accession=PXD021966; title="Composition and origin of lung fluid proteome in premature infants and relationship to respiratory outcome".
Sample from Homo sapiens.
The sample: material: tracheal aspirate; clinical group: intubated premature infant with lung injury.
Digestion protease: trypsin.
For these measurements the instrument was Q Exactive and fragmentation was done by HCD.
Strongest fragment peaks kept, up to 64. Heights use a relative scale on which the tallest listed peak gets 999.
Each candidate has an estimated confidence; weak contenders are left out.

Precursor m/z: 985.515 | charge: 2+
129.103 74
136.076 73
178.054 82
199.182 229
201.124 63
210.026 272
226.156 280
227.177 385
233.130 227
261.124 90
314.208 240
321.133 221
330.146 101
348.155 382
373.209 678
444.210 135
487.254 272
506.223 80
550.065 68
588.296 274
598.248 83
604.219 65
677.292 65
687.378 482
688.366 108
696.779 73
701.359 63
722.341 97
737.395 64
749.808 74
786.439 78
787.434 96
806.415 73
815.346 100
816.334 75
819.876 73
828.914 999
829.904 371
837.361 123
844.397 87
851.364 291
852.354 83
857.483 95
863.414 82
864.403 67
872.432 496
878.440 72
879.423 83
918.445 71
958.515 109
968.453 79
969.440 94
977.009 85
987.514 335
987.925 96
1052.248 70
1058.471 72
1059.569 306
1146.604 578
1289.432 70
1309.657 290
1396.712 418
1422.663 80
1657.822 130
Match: LLSPYSYSTTAVVTNPKE [near certain]
Modified residues: none; Calculated monoisotopic mass: 1969.0044 Da; Intensity explained: 63%; Bonds covered: 13 of 17; From protein: Transthyretin (TTR, P02766); Taxon: Homo sapiens; Precursor neutral mass: 1969.015 Da
Explained peaks: y3 = 373.209, y4 = 487.254, y5 = 588.296, y6 = 687.378, y7 = 786.439, y8 = 857.483, y9 = 958.515, y10 = 1059.569, y11 = 1146.604, y12 = 1309.657, y13 = 1396.712, y15++ = 828.914, y16++ = 872.432, b2 = 227.177, b3 = 314.208, y16-H2O++ = 863.414, b7-H2O = 806.415, a2 = 199.182, prec-NH3++ = 977.009, internal-LS = 201.124, internal-PK = 226.156, internal-PY-CO = 233.130, internal-PY = 261.124, internal-SPY-H2O = 330.146, internal-SPY = 348.155, immonium Y = 136.076